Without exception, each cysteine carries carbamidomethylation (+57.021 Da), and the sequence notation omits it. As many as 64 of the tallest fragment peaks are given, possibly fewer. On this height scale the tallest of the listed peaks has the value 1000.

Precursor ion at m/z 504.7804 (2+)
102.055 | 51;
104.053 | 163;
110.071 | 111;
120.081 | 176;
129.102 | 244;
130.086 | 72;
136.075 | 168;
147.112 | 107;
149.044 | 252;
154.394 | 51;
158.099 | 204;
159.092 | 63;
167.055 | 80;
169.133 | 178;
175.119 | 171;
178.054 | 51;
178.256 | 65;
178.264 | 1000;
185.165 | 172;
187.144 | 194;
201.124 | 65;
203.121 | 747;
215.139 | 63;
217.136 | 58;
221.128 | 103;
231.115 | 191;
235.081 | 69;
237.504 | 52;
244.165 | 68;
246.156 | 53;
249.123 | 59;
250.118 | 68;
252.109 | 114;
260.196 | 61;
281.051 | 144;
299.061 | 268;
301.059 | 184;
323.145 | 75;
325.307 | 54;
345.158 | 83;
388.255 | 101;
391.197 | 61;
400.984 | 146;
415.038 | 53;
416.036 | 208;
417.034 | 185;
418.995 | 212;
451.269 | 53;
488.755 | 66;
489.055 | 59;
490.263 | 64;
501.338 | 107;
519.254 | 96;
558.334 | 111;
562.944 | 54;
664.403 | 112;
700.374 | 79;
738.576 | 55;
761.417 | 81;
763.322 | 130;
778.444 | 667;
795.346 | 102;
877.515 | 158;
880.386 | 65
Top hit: MVNYIQLK (confidence 0.99)
Calculated mass: 1007.5474 Da | Mass error: -1.1 ppm | Share of listed intensity explained: 36% | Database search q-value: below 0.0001 | Protein: Twinfilin actin binding protein 2 (TWF2, A0A2I3LQY7) | Location: 197-204 | Residues whose order the peaks leave open: none
What each peak is: Imm-M = 104.053, y1-H2O = 129.102, y1-NH3 = 130.086, Imm-Y = 136.075, y1 = 147.112, a2 = 203.121, b2 = 231.115, y2 = 260.196, b3 = 345.158, y3 = 388.255, internal NYI = 391.197, internal VNYI = 490.263, y4 = 501.338, internal NYIQ = 519.254, y5 = 664.403, y6-NH3 = 761.417, y6 = 778.444, y7 = 877.515

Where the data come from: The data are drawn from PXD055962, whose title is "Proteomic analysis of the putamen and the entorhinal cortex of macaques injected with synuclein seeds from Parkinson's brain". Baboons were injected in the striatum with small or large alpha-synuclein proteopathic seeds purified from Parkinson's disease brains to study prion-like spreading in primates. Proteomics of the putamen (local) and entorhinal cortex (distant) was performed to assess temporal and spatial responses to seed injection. Conditions of this sample: organism: Papio (baboon). Digestion protease: trypsin. Instrument: Orbitrap Fusion Lumos, HCD.